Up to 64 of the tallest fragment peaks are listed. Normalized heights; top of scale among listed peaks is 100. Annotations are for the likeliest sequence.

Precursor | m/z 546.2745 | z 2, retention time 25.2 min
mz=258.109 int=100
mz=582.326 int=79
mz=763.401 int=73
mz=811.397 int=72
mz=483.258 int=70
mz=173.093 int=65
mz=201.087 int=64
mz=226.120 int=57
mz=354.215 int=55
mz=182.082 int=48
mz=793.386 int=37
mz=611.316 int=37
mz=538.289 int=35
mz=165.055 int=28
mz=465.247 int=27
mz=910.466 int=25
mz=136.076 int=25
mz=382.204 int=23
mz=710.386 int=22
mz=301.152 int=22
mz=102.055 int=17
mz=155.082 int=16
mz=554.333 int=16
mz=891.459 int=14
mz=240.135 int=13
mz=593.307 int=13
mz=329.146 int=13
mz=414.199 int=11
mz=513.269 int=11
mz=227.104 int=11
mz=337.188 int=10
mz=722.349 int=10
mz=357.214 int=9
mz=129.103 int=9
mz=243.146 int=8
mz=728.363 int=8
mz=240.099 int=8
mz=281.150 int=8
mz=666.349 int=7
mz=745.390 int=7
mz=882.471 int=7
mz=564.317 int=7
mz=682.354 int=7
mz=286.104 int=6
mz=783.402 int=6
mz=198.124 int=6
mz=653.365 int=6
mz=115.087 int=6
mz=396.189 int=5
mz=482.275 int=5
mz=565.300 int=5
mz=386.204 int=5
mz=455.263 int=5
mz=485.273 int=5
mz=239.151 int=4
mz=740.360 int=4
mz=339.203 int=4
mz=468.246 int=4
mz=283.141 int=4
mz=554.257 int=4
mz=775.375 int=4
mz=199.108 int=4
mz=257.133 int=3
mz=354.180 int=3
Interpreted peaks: 182.082: y1 +Y, 281.150: y2 +V, 538.289: y4 +KE, 666.349: y5 +Q, 763.401: y6 +P, 382.204: y6(2+), 891.459: y8 +GA, 201.087: b2 +AE, 258.109: b3 +G, 329.146: b4 +A, 554.257: b6 +PQ, 682.354: b7 +K, 811.397: b8 +E, 910.466: b9 +V, 745.390: y6-18, 240.099: b3-18, 793.386: b8-18, 173.093: a2, 301.152: a4, 783.402: a8, 882.471: a9, 198.124: internal PQ-28, 226.120: internal PQ, 339.203: internal KEV-18, 354.180: internal GAPQ, 354.215: internal PQK, 357.214: internal KEV, 386.204: internal QKE, 483.258: internal PQKE, 485.273: internal QKEV, 582.326: internal PQKEV, 102.055: imm(E), 136.076: imm(Y)
Peptide: AEGAPQKEVY (confidence 99%)
Modified residues: none
Precursor mass error: +4.5 ppm
Bond coverage: 8 of 9
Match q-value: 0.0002
Species: Homo sapiens
Order not fixed by the main ion series: A1-E2

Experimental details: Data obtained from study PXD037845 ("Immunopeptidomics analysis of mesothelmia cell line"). Organism(s): Homo sapiens. Protease digestion: not performed. MS instrument: Orbitrap Fusion.